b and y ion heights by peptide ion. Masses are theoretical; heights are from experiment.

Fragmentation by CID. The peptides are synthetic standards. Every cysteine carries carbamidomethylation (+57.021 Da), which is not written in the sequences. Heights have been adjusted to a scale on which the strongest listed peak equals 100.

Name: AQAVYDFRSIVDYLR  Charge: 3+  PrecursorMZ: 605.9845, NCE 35
175.1190	1	y1
200.1030	10	b2
226.1368	1	y3++
271.1401	10	b3
288.2030	1	y2
333.1845	1	y5++
370.2085	5	b4
433.2425	1	y7++
451.2664	4	y3
476.2378	2	b8++
511.2931	2	y8++
519.7538	1	b9++
533.2719	2	b5
566.2933	4	y4
584.8273	11	y9++
625.8300	1	b11++
642.3408	5	y10++
648.2988	5	b6
665.3617	12	y5
683.3435	2	b12++
723.8724	32	y11++
764.8752	1	b13++
773.4066	42	y12++
778.4457	1	y6
795.3672	1	b7
808.9252	100	y13++
821.4172	2	b14++
865.4778	4	y7
872.9545	1	y14++
951.4683	1	b8
1021.5789	1	y8
1038.5004	1	b9
1151.5844	1	b10
1168.6473	1	y9

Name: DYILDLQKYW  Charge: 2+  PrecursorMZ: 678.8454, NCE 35
205.0972	16	y1
279.0975	15	b2
368.1605	24	y2
369.2027	4	y5++
392.1816	22	b3
483.2582	1	y7++
495.2687	5	b8++
496.2554	24	y3
505.2657	12	b4
539.8002	7	y8++
576.8004	7	b9++
620.2926	10	b5
621.3319	3	y9++
624.3140	20	y4
733.3767	21	b6
737.3981	11	y5
852.4250	28	y6
861.4352	20	b7
965.5091	28	y7
989.5302	28	b8
1078.5931	5	y8
1152.5935	100	b9
1241.6565	1	y9

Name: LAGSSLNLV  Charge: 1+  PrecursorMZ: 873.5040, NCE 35
329.1819	2	b4
345.2133	3	y3
416.2140	6	b5
458.2973	6	y4
529.2980	25	b6
545.3293	8	y5
632.3614	4	y6
643.3409	39	b7
689.3828	27	y7
756.4250	100	b8
760.4199	5	y8

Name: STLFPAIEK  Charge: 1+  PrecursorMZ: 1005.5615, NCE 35
302.1711	1	b3
389.2395	7	y3
449.2395	3	b4
460.2766	2	y4
546.2922	1	b5
557.3293	100	y5
617.3293	8	b6
704.3978	24	y6
730.4134	9	b7
817.4818	11	y7
859.4560	6	b8
918.5295	1	y8

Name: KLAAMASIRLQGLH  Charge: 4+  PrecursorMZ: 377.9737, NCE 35
156.0768	4	y1
157.1153	2	b3++
163.5948	1	y3++
192.6339	1	b4++
242.1863	1	b2
258.1541	4	b5++
269.1608	1	y2
279.5082	3	y7+++
293.6727	12	b6++
308.5189	22	y8+++
313.2234	16	b3
314.8566	2	b9+++
326.1823	15	y3
332.1979	28	y9+++
337.1887	8	b7++
352.5513	1	b10+++
362.2166	9	y6++
384.2605	41	b4
393.7307	1	b8++
395.2375	1	b11+++
399.5571	1	y11+++
414.2447	1	b12+++
418.7587	15	y7++
423.2362	1	y12+++
451.9394	2	b13+++
454.2408	3	y4
462.2747	100	y8++
471.7813	1	b9++
497.7932	44	y9++
515.3010	28	b5
528.3234	1	b10++
563.3135	1	y10++
567.3250	1	y5
586.3381	7	b6
592.3526	1	b11++
598.8320	1	y11++
634.3506	1	y12++
673.3702	3	b7
677.4054	1	b13++
723.4260	1	y6
786.4542	1	b8
836.5101	1	y7

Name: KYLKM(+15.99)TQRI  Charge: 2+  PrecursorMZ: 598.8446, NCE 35
288.2030	1	y2
292.1656	9	b2
391.2175	3	b6++
396.7234	4	y6++
405.2496	14	b3
416.2616	6	y3
453.2655	9	y7++
455.2468	1	b7++
517.3093	15	y4
533.2973	45	b8++
533.3446	45	b4
534.7972	100	y8++
664.3447	30	y5
680.3800	1	b5
781.4277	1	b6
792.4396	30	y6
905.5237	27	y7
1068.5870	13	y8

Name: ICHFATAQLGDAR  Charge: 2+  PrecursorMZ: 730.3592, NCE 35
246.1561	16	y2
274.1220	2	b2
330.1772	2	y6++
361.1830	1	y3
401.1892	11	b7++
411.1809	20	b3
416.2196	2	y8++
418.2045	13	y4
465.2185	3	b8++
531.2885	13	y5
558.2493	22	b4
593.8018	100	y11++
629.2864	27	b5
643.3033	8	b12++
659.3471	15	y6
673.8171	41	y12++
801.3712	9	b7
831.4319	44	y8
902.4690	70	y9
929.4298	8	b8
1042.5139	9	b9
1049.5375	42	y10
1186.5963	18	y11
1214.5623	14	b11
1285.5994	3	b12

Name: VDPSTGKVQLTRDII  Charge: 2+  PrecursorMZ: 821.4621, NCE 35
245.1860	1	y2
312.1554	1	b3
343.1794	1	b7++
360.2129	1	y3
399.1874	1	b4
479.2900	1	y8++
500.2351	1	b5
516.3140	1	y4
557.2566	1	b6
571.8482	1	y10++
617.3617	2	y5
622.3721	1	y11++
641.8593	2	b12++
665.8881	1	y12++
685.3515	1	b7
699.3728	6	b13++
714.4145	100	y13++
730.4457	2	y6
755.9149	10	b14++
771.9279	2	y14++
784.4199	2	b8
858.5043	4	y7
912.4785	1	b9
957.5728	5	y8
1025.5626	1	b10
1085.6677	1	y9
1126.6102	1	b11
1142.6892	2	y10
1243.7368	1	y11
1282.7114	1	b12
1330.7689	1	y12
1397.7383	1	b13
1427.8217	1	y13
1510.8224	1	b14
1542.8486	1	y14

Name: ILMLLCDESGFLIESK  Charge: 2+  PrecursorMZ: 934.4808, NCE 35
358.2159	15	b3
363.1874	20	y3
471.3000	13	b4
476.2715	17	y4
505.2637	1	y9++
562.7772	1	y10++
584.3840	14	b5
589.3555	25	y5
642.7925	1	y11++
699.3345	4	y12++
736.4240	10	y6
744.4147	13	b6
755.8765	8	y13++
793.4454	27	y7
821.3968	24	y14++
859.4416	12	b7
877.9388	7	y15++
880.4775	35	y8
988.4842	11	b8
1009.5201	15	y9
1075.5162	7	b9
1124.5470	31	y10
1132.5377	7	b10
1279.6061	27	b11
1284.5776	100	y11
1392.6902	32	b12
1397.6617	41	y12
1505.7743	40	b13
1510.7457	16	y13
1634.8168	16	b14
1641.7863	5	y14
1721.8489	4	b15

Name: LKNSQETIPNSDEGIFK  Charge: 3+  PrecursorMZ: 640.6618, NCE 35
222.1343	1	b4++
242.1863	4	b2
286.1635	1	b5++
294.1812	1	y2
297.1683	1	y5++
356.2292	1	b3
398.1978	1	y7++
401.2087	4	b7++
407.2653	1	y3
443.2613	1	b4
455.2193	1	y8++
457.7507	10	b8++
464.2867	1	y4
503.7456	100	y9++
506.2771	1	b9++
560.2877	5	y10++
563.2986	2	b10++
571.3198	2	b5
593.3293	2	y5
606.8146	1	b11++
610.8115	1	y11++
664.3281	1	b12++
675.3328	2	y12++
700.3624	2	b6
708.3563	2	y6
728.8494	1	b13++
739.3621	1	y13++
757.3601	1	b14++
782.8781	1	y14++
795.3883	4	y7
801.4101	11	b7
813.9021	2	b15++
839.8996	2	y15++
887.4363	1	b16++
903.9471	1	y16++
909.4312	4	y8
914.4942	61	b8
1006.4840	56	y9
1011.5469	1	b9
1119.5681	1	y10
1125.5898	1	b10
1220.6157	1	y11
1349.6583	1	y12

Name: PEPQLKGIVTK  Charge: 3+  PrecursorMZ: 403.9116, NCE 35
147.1128	1	y1
227.1026	12	b2
248.1605	1	y2
259.1708	1	y5++
323.2183	1	y6++
324.1554	1	b3
347.2001	2	b6++
347.2289	2	y3
375.7109	1	b7++
379.7604	1	y7++
432.2529	1	b8++
443.7896	1	y8++
452.2140	2	b4
460.3130	1	y4
481.7871	1	b9++
492.3160	100	y9++
517.3344	7	y5
532.3110	1	b10++
556.8373	5	y10++
565.2980	4	b5
645.4294	1	y6
693.3930	1	b6
750.4145	1	b7
758.5134	2	y7
863.4985	1	b8
886.5720	1	y8
962.5670	1	b9